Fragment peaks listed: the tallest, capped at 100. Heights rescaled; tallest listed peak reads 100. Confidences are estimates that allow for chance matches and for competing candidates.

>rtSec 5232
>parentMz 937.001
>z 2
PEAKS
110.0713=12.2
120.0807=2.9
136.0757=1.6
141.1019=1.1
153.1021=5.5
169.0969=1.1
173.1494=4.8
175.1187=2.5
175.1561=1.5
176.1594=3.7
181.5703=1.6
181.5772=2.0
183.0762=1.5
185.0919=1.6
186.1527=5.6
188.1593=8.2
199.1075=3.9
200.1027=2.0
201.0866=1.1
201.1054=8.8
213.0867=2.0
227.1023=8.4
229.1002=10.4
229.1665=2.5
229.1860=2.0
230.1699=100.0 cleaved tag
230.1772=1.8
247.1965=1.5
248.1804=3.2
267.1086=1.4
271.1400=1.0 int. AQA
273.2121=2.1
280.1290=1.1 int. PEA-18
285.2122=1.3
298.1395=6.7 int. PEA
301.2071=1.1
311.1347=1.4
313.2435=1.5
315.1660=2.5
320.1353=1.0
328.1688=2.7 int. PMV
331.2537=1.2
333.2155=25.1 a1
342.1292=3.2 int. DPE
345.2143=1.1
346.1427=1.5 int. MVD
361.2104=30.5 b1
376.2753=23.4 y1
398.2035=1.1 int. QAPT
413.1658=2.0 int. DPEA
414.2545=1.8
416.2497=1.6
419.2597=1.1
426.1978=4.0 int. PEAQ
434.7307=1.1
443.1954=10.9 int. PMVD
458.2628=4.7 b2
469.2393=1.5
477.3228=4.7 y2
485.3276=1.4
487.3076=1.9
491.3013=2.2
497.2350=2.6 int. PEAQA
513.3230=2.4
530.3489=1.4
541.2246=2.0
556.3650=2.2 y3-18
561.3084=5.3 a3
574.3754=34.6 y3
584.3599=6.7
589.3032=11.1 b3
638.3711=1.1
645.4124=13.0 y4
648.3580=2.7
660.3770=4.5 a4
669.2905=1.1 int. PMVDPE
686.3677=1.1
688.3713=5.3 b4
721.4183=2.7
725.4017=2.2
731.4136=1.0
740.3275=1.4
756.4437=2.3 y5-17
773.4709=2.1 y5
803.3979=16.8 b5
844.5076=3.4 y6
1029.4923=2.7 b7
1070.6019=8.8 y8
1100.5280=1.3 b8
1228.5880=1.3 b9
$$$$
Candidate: [TMT6plex]-MPMVDPEAQAPTK[TMT6plex]
Match probability: 99%
Intensity explained: 69%; Bond coverage: 11 of 12; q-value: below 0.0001; Organism: Mus musculus; Observed mass: 1871.987 Da

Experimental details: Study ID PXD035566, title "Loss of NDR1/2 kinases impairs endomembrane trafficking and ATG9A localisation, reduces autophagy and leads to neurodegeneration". The biological source of the sample is Mus musculus. The sample: strain: C57BL/6J background; material: hippocampus; time: postnatal day 20; extract: total proteome (phospho-enrichment flow-through), high-pH reversed-phase fraction; tmt mix: 5 control and 5 Ndr1/2 double knockout hippocampi; fraction: high-pH fraction 4. The protein sample was treated with trypsin for digestion. Spectra from Orbitrap Eclipse, fragmentation method HCD.